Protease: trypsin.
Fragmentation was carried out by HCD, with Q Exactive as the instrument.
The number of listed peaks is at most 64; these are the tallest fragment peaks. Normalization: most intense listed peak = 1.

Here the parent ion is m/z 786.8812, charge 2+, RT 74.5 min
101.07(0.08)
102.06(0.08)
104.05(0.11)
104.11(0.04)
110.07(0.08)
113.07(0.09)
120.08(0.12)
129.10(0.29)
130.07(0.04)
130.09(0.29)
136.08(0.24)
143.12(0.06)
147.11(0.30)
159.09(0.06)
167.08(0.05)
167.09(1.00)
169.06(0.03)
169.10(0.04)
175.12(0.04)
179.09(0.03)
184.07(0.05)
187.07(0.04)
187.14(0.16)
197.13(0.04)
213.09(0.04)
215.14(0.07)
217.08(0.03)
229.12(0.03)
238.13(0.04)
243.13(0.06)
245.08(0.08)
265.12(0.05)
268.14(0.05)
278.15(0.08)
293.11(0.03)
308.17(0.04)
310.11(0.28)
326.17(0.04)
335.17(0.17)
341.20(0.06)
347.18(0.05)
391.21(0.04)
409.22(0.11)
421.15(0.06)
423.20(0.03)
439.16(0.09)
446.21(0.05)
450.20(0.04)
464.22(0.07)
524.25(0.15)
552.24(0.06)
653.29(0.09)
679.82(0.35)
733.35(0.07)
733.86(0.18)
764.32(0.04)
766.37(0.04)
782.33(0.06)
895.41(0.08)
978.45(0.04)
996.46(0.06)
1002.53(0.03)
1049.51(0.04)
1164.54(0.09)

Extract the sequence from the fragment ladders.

For the precursor at m/z 786.8812 in charge state 2+, the neutral mass is 1571.748 Da.

From the C-terminus, the y series, with water plus one proton (19.018) as its origin:
y1 147.11: +128.09 = K
y2 278.15: +131.04 = M
y3 335.17: +57.02 = G
y4 464.22: +129.05 = E
y ion 1049.51: +585.29 = an unresolved gap
y ion 1164.54: +115.03 = D
Subtracting the last y ion from MH+: 408.22 = an unresolved gap

b ladder, read from the N-terminal end, beginning with a proton (1.007):
b2 215.14: +214.13 = tentatively L/I + T, order unknown
b3 409.22: +194.08 = H(+57.02)
b4 524.25: +115.03 = D
b5 653.29: +129.04 = E
b6 766.37: +113.08 = L/I
b7 895.41: +129.04 = E
b8 996.46: +101.05 = T

From b 996.46, y 464.22 and the neutral mass: 113.08 = L/I

Partial sequence: [gap 214.13]H(cam)DELETLEGMK. Any L could be I.

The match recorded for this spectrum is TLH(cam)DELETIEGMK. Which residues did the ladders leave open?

214.13 Da is TL, whose residues add up to 214.132.
Whole peptide: calculated 1571.750 Da, measured 1571.748.

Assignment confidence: fairly high
Labelled peaks:
102.06	immonium E
104.05	immonium M
110.07	immonium H
129.10	y1-H2O
130.09	y1-NH3
147.11	y1
187.14	a2
197.13	b2-H2O
215.14	b2
278.15	y2
335.17	y3
391.21	b3-H2O
409.22	b3
421.15	H(cam)DE-H2O internal
423.20	LH(cam)D internal
439.16	H(cam)DE internal
446.21	y4-H2O
464.22	y4
524.25	b4
552.24	LH(cam)DE internal
653.29	b5
679.82	y11++
766.37	b6
895.41	b7
978.45	b8-H2O
996.46	b8
1049.51	y9
1164.54	y10